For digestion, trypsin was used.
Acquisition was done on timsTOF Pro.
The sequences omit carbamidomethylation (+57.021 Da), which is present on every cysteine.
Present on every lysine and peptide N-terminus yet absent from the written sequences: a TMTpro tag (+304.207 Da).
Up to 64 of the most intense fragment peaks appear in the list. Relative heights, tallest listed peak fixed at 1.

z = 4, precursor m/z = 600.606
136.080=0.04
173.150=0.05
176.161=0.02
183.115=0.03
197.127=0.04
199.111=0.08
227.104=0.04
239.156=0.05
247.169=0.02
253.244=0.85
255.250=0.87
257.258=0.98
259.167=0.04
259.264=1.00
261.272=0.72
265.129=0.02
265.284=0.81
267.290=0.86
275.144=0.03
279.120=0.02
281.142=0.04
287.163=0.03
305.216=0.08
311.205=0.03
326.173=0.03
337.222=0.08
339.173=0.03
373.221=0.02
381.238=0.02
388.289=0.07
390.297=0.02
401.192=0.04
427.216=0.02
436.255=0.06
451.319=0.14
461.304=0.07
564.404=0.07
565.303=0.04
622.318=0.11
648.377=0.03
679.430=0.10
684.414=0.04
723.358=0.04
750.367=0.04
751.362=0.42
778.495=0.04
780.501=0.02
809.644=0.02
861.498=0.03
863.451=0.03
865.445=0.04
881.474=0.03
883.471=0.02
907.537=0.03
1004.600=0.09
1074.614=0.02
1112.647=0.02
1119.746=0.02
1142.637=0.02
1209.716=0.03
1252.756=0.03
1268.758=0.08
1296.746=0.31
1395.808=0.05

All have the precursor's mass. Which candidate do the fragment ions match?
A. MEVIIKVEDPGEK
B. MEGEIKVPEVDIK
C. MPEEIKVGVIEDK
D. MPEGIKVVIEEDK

MEGEIKVPEVDIK, option B. Ion matches (b and y): 3 for A, 12 for B, 3 for C and 2 for D.

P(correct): 0.99
Peak identities:
mz,ion
305.216,tag ion
381.238,y4-NH3²⁺
436.255,b1
451.319,y1
564.404,y2
565.303,b2
622.318,b3
679.430,y3
751.362,b4
778.495,y4
907.537,y5
1004.600,y6
1268.758,a6
1296.746,b6
1395.808,b7